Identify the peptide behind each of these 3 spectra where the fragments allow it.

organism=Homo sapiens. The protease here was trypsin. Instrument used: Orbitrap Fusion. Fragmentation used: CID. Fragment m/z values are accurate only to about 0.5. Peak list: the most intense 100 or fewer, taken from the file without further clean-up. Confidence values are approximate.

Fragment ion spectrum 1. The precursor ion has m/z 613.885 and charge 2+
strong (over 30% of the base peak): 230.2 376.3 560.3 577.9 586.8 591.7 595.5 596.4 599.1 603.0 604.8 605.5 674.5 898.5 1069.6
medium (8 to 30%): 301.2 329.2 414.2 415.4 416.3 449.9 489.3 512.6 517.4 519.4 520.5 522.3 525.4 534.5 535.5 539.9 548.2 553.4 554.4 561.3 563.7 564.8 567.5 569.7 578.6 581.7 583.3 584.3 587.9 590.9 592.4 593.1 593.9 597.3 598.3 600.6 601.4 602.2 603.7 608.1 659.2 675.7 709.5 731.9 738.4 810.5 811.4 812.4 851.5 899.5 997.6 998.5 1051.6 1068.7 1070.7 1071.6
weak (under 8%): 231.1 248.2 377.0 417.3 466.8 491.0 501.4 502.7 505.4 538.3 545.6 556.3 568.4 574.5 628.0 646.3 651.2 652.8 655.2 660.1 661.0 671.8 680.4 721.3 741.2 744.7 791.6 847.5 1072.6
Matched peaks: a1 (301.2), b1 (329.2), y1 (376.3), b2 (416.3), b2 iso1 (417.3), y6 2+ (449.9), y2 (489.3), a3 (525.4), b3 (553.4), b4-H2O (592.4), prec-H2O 2+ (604.8), y4 (674.5), b5-NH3 (721.3), b5 (738.4), y5 (811.4), b6 (851.5), y6 (898.5)
Top candidate: (+229.16)-VSHGQIK(+229.16) (0.80)
Observed mass: 1225.755 Da

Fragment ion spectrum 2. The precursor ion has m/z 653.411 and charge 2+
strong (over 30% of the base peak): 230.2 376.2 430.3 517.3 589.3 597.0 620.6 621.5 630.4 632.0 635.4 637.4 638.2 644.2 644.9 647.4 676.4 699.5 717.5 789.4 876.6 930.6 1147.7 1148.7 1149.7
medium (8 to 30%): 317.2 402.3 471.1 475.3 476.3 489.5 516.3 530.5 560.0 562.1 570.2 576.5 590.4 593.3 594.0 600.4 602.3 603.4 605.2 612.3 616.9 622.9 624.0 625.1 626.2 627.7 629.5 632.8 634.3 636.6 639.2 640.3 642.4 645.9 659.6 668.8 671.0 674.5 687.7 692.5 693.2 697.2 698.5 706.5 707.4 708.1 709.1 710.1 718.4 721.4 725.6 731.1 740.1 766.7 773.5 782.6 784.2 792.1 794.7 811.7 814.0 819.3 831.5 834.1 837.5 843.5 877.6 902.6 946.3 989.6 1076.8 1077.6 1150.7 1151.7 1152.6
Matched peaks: b1 (317.2), y1 (376.2), a2 (402.3), b2 (430.3), y2 (475.3), b3 (517.3), y3 (589.3), y3 iso1 (590.4), b4 (630.4), prec-H2O 2+ (644.2), y4 (676.4), b5 (717.5), b5 iso1 (718.4), y5 (789.4), b6 (831.5), y6 (876.6), y6 iso1 (877.6), b7 (930.6), y7 (989.6)
Top candidate: (+229.16)-SLSLSNVK(+229.16) (0.99)
Bond coverage: 7 of 7 | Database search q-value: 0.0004 | Observed mass: 1304.807 Da | Residues the ladder does not order: none

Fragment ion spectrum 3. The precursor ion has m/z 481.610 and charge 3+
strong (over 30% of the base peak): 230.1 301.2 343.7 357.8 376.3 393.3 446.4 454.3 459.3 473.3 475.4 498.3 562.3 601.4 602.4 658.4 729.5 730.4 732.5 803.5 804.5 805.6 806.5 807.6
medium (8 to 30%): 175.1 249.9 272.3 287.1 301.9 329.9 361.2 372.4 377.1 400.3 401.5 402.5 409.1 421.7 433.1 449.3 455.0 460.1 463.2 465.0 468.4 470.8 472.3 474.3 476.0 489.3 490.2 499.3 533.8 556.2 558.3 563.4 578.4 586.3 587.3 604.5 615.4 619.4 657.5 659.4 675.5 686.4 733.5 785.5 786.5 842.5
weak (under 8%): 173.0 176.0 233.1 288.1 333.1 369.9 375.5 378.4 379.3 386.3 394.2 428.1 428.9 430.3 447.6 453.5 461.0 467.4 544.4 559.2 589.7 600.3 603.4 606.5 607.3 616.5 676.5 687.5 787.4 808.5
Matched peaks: y1 (175.1), y4 2+ (249.9), b3 2+ (301.2), y5 2+ (329.9), b4 2+ (357.8), y9 3+ (376.3), b5 2+ (393.3), b2 (454.3), b6 2+ (473.3), prec-H2O 3+ (476.0), y4 (498.3), y4 iso1 (499.3), b8 2+ (578.4), b3 (601.4), y5 (658.4), y5 iso1 (659.4), y6 (729.5), y6 iso1 (730.4), b5 (785.5), b5 iso1 (786.5), y7 (842.5)
Top candidate: (+229.16)-SHFLAC(+57.02)PLLR (0.99)
Bond coverage: 8 of 9 | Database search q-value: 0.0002 | Observed mass: 1441.808 Da | Residues the ladder does not order: P7-L8